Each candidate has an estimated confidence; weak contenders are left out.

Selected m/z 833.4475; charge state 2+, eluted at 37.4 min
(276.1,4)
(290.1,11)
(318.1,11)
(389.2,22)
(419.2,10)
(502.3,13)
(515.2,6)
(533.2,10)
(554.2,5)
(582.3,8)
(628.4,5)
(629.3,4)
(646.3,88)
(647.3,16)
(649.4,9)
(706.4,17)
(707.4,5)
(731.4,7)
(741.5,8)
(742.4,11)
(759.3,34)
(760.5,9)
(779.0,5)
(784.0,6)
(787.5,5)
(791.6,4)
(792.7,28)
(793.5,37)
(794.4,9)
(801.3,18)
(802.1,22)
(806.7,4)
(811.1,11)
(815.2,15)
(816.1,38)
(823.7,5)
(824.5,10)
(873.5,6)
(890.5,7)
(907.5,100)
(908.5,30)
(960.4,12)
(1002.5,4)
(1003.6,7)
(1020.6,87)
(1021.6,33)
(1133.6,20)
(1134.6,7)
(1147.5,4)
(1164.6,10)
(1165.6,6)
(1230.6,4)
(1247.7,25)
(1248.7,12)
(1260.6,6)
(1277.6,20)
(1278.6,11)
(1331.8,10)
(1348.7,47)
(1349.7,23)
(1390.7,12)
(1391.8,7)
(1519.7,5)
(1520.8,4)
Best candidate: [+57.0215]-M[+15.9949]LTNLINSGFILEK
How sure: more likely than not, 75%
Runners-up: none
Precursor neutral mass: 1664.880 Da
Assigned peaks: y2+ = 276.1, y3+ = 389.2, y4+ = 502.3, y5+ = 649.4, y6+ = 706.4, y7+ = 793.5, y8+ = 907.5, y9+ = 1020.6, y10+ = 1133.6, y11+ = 1247.7, y12+ = 1348.7, b2+ = 318.1, b3+ = 419.2, b4+ = 533.2, b5+ = 646.3, b6+ = 759.3, b7+ = 873.5, b8+ = 960.4, b10+ = 1164.6, b11+ = 1277.6, b12+ = 1390.7, b13+ = 1519.7, y8-NH3+ = 890.5, y9-H2O+ = 1002.5, y9-NH3+ = 1003.6, y11-NH3+ = 1230.6, y12-NH3+ = 1331.8, b4-H2O+ = 515.2, b5-H2O+ = 628.4, b6-NH3+ = 742.4, b10-NH3+ = 1147.5, b11-NH3+ = 1260.6, a2+ = 290.1, precursor-H2O++ = 824.5, b5+ isotope = 647.3, y6+ isotope = 707.4, b6+ isotope = 760.5, y7+ isotope = 794.4, y8+ isotope = 908.5, y9+ isotope = 1021.6, y10+ isotope = 1134.6, b10+ isotope = 1165.6, y11+ isotope = 1248.7, b11+ isotope = 1278.6, y12+ isotope = 1349.7, b12+ isotope = 1391.8, b13+ isotope = 1520.8

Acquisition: Organism: Mycobacterium tuberculosis variant bovis BCG. The sample: strain: BCG; material: membrane vesicles; extract: SDS-PAGE in-gel tryptic digest. Proteolysis was carried out with trypsin. Mass spectrometer: LTQ Orbitrap Velos Pro. Fragment m/z values are accurate only to about 0.5.